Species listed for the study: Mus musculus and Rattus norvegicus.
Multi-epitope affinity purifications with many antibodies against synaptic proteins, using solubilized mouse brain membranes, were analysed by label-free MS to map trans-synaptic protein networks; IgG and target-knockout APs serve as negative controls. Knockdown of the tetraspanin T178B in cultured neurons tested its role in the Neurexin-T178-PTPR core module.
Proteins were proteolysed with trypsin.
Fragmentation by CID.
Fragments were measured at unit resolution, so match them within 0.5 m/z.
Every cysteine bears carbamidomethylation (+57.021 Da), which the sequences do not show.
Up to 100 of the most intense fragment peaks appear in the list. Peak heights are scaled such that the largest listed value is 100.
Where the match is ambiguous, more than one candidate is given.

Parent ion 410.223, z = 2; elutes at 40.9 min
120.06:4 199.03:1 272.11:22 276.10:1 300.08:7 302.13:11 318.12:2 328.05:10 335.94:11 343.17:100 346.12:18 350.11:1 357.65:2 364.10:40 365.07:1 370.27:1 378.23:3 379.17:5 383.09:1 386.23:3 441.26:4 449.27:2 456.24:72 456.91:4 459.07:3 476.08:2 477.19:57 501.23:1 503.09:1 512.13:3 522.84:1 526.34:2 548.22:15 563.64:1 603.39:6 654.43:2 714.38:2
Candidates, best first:
1. [+27.9949]-STFIAPR, 80%
Peak annotations:
| m/z | ion |
|---|---|
| 272.11 | y2 |
| 343.17 | y3 |
| 456.24 | y4 |
| 603.39 | y5 |
| 302.13 | y5 2+ |
| 364.10 | b3 |
| 477.19 | b4 |
| 548.22 | b5 |
| 346.12 | b3-H2O |
| 459.07 | b4-H2O |
| 120.06 | Imm-F |
| 365.07 | b3 13C |